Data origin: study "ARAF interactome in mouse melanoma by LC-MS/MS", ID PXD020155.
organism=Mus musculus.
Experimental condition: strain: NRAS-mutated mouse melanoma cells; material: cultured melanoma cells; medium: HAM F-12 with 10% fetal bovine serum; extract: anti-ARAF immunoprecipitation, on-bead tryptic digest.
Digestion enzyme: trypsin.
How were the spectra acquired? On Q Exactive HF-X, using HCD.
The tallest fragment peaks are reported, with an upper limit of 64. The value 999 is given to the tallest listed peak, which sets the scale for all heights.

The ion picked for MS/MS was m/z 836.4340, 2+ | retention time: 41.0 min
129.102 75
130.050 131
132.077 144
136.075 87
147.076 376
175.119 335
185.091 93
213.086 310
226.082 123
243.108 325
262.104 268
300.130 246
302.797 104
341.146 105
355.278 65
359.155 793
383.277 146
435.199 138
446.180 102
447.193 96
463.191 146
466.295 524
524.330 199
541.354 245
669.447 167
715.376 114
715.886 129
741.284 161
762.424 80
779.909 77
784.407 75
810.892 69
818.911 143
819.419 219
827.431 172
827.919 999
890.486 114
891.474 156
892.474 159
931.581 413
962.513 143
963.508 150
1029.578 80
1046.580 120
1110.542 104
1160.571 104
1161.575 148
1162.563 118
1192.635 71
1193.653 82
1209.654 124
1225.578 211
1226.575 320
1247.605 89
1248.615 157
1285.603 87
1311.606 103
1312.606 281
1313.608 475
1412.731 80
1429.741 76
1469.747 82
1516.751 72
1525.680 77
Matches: {"NQGYYDYVKPRLR": 0.99}
Mass error: +0.3 ppm | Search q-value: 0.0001 | Protein: 2-oxoglutarate dehydrogenase complex component E1 (Ogdh, Q60597) | Taxon: Mus musculus | Neutral mass: 1670.853 Da | Order not fixed by the main ion series: N1-Q2, Y5-D6, Y7-V8, P10-L12
Peak identities:
129.102 75 ?
130.050 131 ?
132.077 144 ?
136.075 87 Imm-Y
147.076 376 ?
175.119 335 y1
185.091 93 ?
213.086 310 ?
226.082 123 b2-NH3
243.108 325 b2
262.104 268 ?
300.130 246 b3
302.797 104 ?
341.146 105 ?
355.278 65 ?
359.155 793 ?
383.277 146 ?
435.199 138 a4
446.180 102 ?
447.193 96 ?
463.191 146 b4
466.295 524 y7^2
524.330 199 y4-NH3
541.354 245 y4
669.447 167 y5
715.376 114 y11^2
715.886 129 ?
741.284 161 b6
762.424 80 ?
779.909 77 ?
784.407 75 ?
810.892 69 ?
818.911 143 ?
819.419 219 ?
827.431 172 p-H2O^2
827.919 999 p-NH3^2
890.486 114 ?
891.474 156 ?
892.474 159 ?
931.581 413 y7
962.513 143 ?
963.508 150 ?
1029.578 80 y8-NH3
1046.580 120 ?
1110.542 104 ?
1160.571 104 ?
1161.575 148 ?
1162.563 118 ?
1192.635 71 y9-NH3
1193.653 82 ?
1209.654 124 y9
1225.578 211 ?
1226.575 320 ?
1247.605 89 ?
1248.615 157 ?
1285.603 87 ?
1311.606 103 ?
1312.606 281 ?
1313.608 475 ?
1412.731 80 y11-NH3
1429.741 76 y11
1469.747 82 ?
1516.751 72 ?
1525.680 77 ?